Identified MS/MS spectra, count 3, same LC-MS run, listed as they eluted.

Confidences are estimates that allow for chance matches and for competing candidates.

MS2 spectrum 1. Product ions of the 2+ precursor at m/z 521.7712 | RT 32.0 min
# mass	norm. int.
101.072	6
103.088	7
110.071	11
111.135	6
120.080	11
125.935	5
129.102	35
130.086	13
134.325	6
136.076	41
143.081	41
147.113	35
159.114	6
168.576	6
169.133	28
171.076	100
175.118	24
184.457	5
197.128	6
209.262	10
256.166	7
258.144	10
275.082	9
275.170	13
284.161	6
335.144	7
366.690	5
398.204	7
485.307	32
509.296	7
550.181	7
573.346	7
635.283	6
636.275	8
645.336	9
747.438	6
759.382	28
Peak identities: y1 +K at 147.113 | y2 +Q at 275.170 | y4 +PI at 485.307 | y5 +C(cam) at 645.336 | y6 +N at 759.382 | b2 +(+26)-SG at 171.076 | b3 +I at 284.161 | b4 +N at 398.204 | y1-H2O at 129.102 | y1-NH3 at 130.086 | y2-NH3 at 258.144 | a2 at 143.081 | a3 at 256.166 | internal-NC(cam) at 275.082 | immonium Q at 101.072
Candidate: (+26)-SGINC(cam)PIQK
Confidence: fairly high, 85%
Calculated monoisotopic mass: 1041.5277 Da; Bonds covered: 6 of 8; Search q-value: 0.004; Species: Homo sapiens

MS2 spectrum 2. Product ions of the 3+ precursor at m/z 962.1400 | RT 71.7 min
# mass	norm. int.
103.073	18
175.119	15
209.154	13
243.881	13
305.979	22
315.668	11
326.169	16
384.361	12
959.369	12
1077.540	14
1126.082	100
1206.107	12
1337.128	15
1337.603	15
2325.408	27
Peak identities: y1 +R at 175.119 | y19++ at 1077.540 | y20++ +P at 1126.082 | y21++ +C(cam) at 1206.107 | y23++ +DF at 1337.128 | b3 +IPD at 326.169
Candidate: IPDFC(cam)PPAPDQIDRFVQIVDEANAR via the M+1 peak
Confidence: fairly high, 90%
Elemental formula: C127H195N35O40S; Calculated monoisotopic mass: 2882.4021 Da; Bonds covered: 6 of 24; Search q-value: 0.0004; Species: Homo sapiens

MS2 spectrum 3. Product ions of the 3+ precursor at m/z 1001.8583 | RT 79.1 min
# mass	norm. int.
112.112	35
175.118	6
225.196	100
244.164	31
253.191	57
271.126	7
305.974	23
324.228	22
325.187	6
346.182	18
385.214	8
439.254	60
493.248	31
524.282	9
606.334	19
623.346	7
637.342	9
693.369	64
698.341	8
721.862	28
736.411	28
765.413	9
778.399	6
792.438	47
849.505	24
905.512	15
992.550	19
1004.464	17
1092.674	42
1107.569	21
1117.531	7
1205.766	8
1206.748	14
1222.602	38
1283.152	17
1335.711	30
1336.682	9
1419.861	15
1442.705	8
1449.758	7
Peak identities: y1 +R at 175.118 | y3 +GN at 346.182 | y4 +F at 493.248 | y5 +I at 606.334 | y6 +S at 693.369 | y7 +V at 792.438 | y8 +L at 905.512 | y9 +S at 992.550 | y10 +D at 1107.569 | y11 +D at 1222.602 | y12 +L at 1335.711 | y24++ at 1283.152 | b2 +(+26)-LL at 253.191 | b3 +A at 324.228 | b4 +D at 439.254 | b8 at 765.413 | b14 at 1442.705 | b14++ at 721.862 | b15++ +L at 778.399 | a1 at 112.112 | a2 at 225.196
Candidate: (+26)-LLADPTGAFGKETDLLLDDSLVSIFGNR
Confidence: fairly high, 90%
Calculated monoisotopic mass: 3002.5601 Da; Bonds covered: 17 of 27; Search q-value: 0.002; Species: Homo sapiens

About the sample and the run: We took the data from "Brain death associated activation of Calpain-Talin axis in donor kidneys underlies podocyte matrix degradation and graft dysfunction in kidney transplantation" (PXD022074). Origin (species): Homo sapiens. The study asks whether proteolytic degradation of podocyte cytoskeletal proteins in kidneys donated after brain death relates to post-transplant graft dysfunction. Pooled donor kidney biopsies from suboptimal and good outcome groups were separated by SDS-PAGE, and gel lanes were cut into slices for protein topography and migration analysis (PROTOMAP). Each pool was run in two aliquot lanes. The sample: run type: fraction series; material: kidney cortex biopsy, pooled; fraction: gel slice 22. The proteins were cleaved with trypsin. Run on Q Exactive HF.